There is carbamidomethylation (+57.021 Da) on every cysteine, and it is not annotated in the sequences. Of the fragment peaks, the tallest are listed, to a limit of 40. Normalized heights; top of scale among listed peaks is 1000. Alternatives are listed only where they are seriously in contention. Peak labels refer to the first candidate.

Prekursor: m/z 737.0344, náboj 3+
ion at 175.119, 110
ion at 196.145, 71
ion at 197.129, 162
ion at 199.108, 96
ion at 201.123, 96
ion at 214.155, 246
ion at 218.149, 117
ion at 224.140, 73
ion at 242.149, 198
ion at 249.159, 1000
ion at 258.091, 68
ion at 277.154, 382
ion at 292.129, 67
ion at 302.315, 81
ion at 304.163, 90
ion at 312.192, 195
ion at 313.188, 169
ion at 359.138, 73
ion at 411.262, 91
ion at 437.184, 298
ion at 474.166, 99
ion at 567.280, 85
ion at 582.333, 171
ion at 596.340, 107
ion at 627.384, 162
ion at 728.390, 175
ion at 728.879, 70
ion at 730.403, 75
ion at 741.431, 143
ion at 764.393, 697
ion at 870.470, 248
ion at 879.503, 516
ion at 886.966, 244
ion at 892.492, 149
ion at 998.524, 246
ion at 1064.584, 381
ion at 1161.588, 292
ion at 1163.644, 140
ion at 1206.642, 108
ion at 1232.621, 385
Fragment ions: y2 +AK 218.149, y7 764.393, y8 +K 892.492, y11 +SNL 1206.642, y14++ +GPV 730.403, y17++ +PTD 886.966, b2 +YI 277.154, b3 +C 437.184, y2-NH3 201.123, a2 249.159, CPT internal 359.138, CPTD internal 474.166, PTDGPV internal 567.280
Peptide call: YICPTDGPVSNLKPSQSFAK
ID confidence: 0.90
PTMs: only the fixed ones; Explained intensity: 42%; Bond coverage: 7 of 19; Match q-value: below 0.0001; Precursor neutral mass: 2208.081 Da; Order not shown by the fragments: Y1-I2, P4-D6, G7-V9, S10-L12, P14-F18, A19-K20
Probable second peptide in the scan: QLAYQENPILER [z=2] - y1 175.119, b2 242.149, y2 304.163, b3 313.188, y5 627.384, y7 870.470, y8 998.524, y9 1161.588, y10 1232.621

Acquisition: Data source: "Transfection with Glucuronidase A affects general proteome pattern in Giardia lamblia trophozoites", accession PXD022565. Sample: Giardia duodenalis assemblage B. Trophozoite pellets lysed in 8 M urea, reduced, alkylated, acetone precipitated, trypsin digested; 500 ng injected in triplicate on EASY-nLC 1000 C18 60 min gradient, Q Exactive HF, top-15 data-dependent acquisition. The sample: strain: WBC6; material: trophozoites; genotype: wild type (untransfected); medium: modified TYI-S-33. Protease for the digest: trypsin. MS2 spectra: HCD, acquired on Q Exactive HF.